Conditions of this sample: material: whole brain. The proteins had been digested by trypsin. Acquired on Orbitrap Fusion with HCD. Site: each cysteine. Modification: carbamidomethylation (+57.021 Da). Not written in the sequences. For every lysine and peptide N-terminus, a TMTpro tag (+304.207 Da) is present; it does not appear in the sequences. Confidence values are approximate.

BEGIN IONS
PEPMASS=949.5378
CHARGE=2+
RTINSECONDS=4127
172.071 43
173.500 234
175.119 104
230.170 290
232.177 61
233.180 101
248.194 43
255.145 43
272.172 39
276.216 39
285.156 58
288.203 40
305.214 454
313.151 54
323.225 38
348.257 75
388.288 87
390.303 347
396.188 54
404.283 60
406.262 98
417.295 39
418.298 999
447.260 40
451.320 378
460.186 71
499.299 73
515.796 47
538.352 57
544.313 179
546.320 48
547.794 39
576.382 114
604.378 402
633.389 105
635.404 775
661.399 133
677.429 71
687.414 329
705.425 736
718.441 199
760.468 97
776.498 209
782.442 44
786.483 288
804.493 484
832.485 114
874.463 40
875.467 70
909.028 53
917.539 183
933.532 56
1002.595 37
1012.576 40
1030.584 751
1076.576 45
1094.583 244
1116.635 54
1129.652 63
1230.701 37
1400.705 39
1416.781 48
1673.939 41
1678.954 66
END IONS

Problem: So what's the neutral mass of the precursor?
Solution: 1897.061 Da = 2 × (m/z − 1.00728).

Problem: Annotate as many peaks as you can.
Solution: 451.320 [y(1)+ +K], 538.352 [y(2)+ +S], 635.404 [y(3)+ +P], 782.442 [y(4)+ +M[+15.9949]], 1094.583 [y(7)+ +PTN], 547.794 [y(7)++], 418.298 [b(1)+ +L], 604.378 [b(2)+ +W], 705.425 [b(3)+ +T], 804.493 [b(4)+ +V], 1002.595 [b(6)+ +PT], 1116.635 [b(7)+ +N], 718.441 [y(4)-CH4SO+], 832.485 [y(5)-CH4SO+], 933.532 [y(6)-CH4SO+], 1030.584 [y(7)-CH4SO+], 1076.576 [y(7)-H2O+], 515.796 [y(7)-CH4SO++], 1129.652 [y(8)-CH4SO+], 1230.701 [y(9)-CH4SO+], 1416.781 [y(10)-CH4SO+], 687.414 [b(3)-H2O+], 786.483 [b(4)-H2O+], 390.303 [a(1)+], 576.382 [a(2)+], 677.429 [a(3)+], 776.498 [a(4)+], 917.539 [precursor-CH4SO++], 313.151 [int. PTN], 460.186 [int. PTNM[+15.9949]], 305.214 [cleaved tag]

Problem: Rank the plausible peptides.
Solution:
1) LWTVPTNM[+15.9949]PSK, confident

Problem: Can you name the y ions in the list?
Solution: y1, y2, y3, y4 and y7.